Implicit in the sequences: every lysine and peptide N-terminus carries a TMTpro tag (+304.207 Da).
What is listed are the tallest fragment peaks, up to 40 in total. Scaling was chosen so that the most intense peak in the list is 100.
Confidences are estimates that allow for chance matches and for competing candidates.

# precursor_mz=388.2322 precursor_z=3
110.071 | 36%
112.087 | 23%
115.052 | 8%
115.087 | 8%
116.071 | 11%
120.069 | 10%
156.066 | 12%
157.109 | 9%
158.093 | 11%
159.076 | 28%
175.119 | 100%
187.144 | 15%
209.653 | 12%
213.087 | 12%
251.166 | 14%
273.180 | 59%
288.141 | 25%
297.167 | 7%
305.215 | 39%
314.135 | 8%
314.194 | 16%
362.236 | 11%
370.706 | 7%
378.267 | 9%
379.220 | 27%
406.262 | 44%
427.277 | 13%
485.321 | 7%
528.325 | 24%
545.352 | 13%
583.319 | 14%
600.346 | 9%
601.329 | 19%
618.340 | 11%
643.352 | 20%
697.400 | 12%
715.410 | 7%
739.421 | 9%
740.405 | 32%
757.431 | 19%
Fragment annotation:
- 175.119: y1
- 545.352: y4
- 273.180: y4^2
- 757.431: y6
- 379.220: y6^2
- 406.262: b1
- 618.340: b3
- 157.109: y1-H2O
- 158.093: y1-NH3
- 314.194: y2-NH3
- 427.277: y3-NH3
- 528.325: y4-NH3
- 643.352: y5-NH3
- 739.421: y6-H2O
- 740.405: y6-NH3
- 370.706: y6-NH3^2
- 378.267: a1
- 213.087: internal-PD
- 314.135: internal-PDT
- 583.319: internal-PDTIR
- 112.087: immonium R-NH3
- 305.215: cleaved tag
Potential peptides:
1. TPDTIRR (prob. 95%)
Modified residues: only the fixed ones
Formula: C43[13C]7H88N14[15N]2O15
Precursor mass error: -3.7 ppm
Protein match: Clathrin heavy chain 1 (CLTC, Q00610)
Location: 394-400

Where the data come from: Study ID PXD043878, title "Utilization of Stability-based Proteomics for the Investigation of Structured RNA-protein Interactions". Sample origin: Homo sapiens. Sample details: strain: LNCaP; material: nuclear lysate. Digestion enzyme: trypsin. The instrument was Orbitrap Exploris 480, and the fragmentation method was HCD.